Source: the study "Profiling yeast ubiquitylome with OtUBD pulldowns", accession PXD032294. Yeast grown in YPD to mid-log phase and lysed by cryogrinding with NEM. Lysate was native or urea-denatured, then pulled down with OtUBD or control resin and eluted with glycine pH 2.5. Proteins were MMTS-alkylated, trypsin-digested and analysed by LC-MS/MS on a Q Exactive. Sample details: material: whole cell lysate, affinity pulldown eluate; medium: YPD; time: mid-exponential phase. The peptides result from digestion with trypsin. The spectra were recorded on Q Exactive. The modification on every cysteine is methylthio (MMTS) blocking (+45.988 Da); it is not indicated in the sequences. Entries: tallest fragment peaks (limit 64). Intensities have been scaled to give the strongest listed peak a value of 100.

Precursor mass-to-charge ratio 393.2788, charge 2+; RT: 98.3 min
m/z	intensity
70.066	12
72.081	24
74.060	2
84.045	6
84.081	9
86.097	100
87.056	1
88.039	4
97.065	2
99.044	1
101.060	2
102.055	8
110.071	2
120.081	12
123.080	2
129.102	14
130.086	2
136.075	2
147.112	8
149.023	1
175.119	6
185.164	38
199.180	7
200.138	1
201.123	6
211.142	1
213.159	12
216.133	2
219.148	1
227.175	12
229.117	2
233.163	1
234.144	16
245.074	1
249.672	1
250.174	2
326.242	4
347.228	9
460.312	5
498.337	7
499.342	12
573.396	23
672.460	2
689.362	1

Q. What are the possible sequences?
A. LVLLISK, almost certain, 99%

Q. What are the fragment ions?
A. 72.081 = immonium V; 84.081 = immonium K-NH3; 86.097 = immonium L/I; 129.102 = y1-H2O+; 130.086 = y1-NH3+; 147.112 = y1+; 185.164 = a2+; 199.180 = int. LL-CO; 201.123 = int. IS; 213.159 = b2+; 216.133 = y2-H2O+; 227.175 = int. LL; 234.144 = y2+; 326.242 = b3+; 347.228 = y3+; 460.312 = y4+; 573.396 = y5+; 672.460 = y6+